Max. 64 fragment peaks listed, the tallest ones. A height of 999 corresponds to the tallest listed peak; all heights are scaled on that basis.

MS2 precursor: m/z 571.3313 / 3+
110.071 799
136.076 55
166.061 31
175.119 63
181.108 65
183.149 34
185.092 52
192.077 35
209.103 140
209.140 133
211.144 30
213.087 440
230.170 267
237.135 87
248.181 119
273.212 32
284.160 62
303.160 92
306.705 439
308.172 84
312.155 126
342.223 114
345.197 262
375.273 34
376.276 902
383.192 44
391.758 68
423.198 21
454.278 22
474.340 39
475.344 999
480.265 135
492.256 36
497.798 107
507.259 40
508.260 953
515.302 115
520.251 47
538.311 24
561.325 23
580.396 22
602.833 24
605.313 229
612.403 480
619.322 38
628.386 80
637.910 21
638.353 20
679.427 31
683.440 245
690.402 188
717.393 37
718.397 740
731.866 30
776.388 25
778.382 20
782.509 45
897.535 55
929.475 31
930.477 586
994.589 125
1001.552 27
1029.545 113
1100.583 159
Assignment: (tmt)-DYPLPDVAHVK(tmt) [0.99]
Explained intensity: 89%
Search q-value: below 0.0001
From protein: Cytochrome c oxidase subunit 4 isoform 1, mitochondrial (Cox4i1, P10888)
Residues: 43-53
Organism: Rattus norvegicus
Observed mass: 1710.972 Da
Matched peaks: 110.071 imm. H, 136.076 imm. Y, 181.108 int. AH-CO, 183.149 int. PL-CO, 185.092 int. PD-CO, 209.103 int. AH, 209.140 int. HV-CO, 211.144 int. PL, 213.087 int. PD, 230.170 intact tag, 237.135 int. HV, 306.705 y_3++, 308.172 int. VAH, 312.155 int. PDV, 342.223 y_4++, 345.197 b_1, 376.276 y_1, 383.192 int. PDVA, 391.758 y_5++, 423.198 int. DVAH, 475.344 y_2, 480.265 a_2, 497.798 y_7++, 508.260 b_2, 520.251 int. PDVAH, 605.313 b_3, 612.403 y_3, 619.322 b_9++, 683.440 y_4, 690.402 a_4, 718.397 b_4, 782.509 y_5, 897.535 y_6, 930.477 b_6, 994.589 y_7, 1001.552 a_7, 1029.545 b_7, 1100.583 b_8

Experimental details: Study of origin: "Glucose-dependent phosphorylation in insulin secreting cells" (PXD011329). This sample is of Rattus norvegicus origin. Sample conditions: strain: INS-1E; material: cell lysate; medium: Krebs-Ringer bicarbonate HEPES buffer; multiplexed conditions: high glucose 16.7 mM and low glucose 2.5 mM at 5, 30 and 60 min. Protein cleavage by trypsin. The instrument used was LTQ Orbitrap Elite.